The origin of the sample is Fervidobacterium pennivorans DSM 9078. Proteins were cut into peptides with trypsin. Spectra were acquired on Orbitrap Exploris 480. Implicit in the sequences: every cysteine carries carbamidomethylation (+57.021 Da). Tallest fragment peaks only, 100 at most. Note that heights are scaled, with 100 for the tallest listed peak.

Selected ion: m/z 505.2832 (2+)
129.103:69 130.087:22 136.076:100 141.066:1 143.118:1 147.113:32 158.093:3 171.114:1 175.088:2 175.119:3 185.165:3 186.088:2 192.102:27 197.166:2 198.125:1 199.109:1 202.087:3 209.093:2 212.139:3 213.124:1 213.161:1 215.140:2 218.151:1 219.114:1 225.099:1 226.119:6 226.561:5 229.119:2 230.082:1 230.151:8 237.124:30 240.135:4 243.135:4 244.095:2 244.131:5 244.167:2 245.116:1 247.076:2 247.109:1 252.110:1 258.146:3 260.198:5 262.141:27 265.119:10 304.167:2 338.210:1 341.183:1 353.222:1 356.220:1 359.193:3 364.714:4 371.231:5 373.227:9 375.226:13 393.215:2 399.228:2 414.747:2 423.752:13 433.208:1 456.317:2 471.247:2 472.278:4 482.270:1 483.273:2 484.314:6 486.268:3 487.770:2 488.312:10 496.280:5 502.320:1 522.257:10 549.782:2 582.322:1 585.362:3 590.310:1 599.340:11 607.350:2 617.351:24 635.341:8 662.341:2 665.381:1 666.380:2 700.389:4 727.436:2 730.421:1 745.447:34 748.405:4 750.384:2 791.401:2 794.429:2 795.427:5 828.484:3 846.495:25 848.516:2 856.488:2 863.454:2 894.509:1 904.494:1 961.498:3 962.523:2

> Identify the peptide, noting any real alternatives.
YTKEIIDK - near certain, 99%

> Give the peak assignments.
mz,ion
147.113,y1
262.141,y2
375.226,y3
488.312,y4
617.351,y5
745.447,y6
373.227,y6^2
846.495,y7
423.752,y7^2
265.119,b2
393.215,b3
522.257,b4
635.341,b5
863.454,b7
129.103,y1-H2O
130.087,y1-NH3
244.131,y2-H2O
245.116,y2-NH3
599.340,y5-H2O
727.436,y6-H2O
364.714,y6-NH3^2
828.484,y7-H2O
414.747,y7-H2O^2
247.109,b2-H2O
730.421,b6-H2O
237.124,a2
607.350,a5
496.280,precursor-H2O^2
212.139,int. TK-H2O
215.140,int. EI-CO
229.119,int. ID
230.151,int. TK
240.135,int. KE-H2O
243.135,int. EI
258.146,int. KE
338.210,int. EII-H2O
341.183,int. TKE-H2O
353.222,int. KEI-H2O
356.220,int. EII
359.193,int. TKE
371.231,int. KEI
471.247,int. EIID
472.278,int. TKEI
484.314,int. KEII
136.076,imm(Y)

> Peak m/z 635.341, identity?
m/z 635.341 corresponds to b5, i.e. the first 5 residues (YTKEI), charge 1+.